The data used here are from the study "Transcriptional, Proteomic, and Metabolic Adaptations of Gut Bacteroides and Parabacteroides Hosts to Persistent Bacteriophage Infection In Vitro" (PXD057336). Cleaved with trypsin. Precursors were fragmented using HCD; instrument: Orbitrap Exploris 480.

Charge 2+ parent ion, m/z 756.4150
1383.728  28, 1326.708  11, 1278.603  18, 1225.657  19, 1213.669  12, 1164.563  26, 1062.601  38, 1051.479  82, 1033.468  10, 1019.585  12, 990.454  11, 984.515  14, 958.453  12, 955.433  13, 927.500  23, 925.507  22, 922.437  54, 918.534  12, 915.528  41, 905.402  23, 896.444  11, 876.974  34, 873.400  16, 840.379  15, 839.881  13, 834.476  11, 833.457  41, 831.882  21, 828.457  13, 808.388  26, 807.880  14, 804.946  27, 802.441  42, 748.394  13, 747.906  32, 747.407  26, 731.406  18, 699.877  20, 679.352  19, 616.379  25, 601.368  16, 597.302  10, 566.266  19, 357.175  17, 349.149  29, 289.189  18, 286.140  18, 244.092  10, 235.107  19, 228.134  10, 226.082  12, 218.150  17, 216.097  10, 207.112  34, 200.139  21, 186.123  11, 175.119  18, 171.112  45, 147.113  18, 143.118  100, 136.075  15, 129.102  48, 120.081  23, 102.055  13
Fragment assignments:
y1 +R 175.119
y5 616.379
y6 +D 731.406
y7 +A 802.441
y8 +L 915.528
y9 +F 1062.601
y10 +Y 1225.657
y11 +T 1326.708
y12 +G 1383.728
b2 +KG 186.123
b5 +TYF 597.302
b8 +LAD 896.444
prec-H2O++ 747.407
prec-NH3++ 747.906
immonium F 120.081
immonium Y 136.075
Best match: KGTYFLADTLINR
Posterior probability: 99%
Modifications: none
Formula: C69H110N18O20
Theoretical neutral mass: 1510.8144 Da
Matched intensity: 25%
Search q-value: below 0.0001
Likely interfering peptide: SFNIENEINNYR/2 at m/z 756.86, with b2 235.107, b3 349.149, y4 566.266, y5 679.352, y7 922.437, y8 1051.479, y9 1164.563, y10 1278.603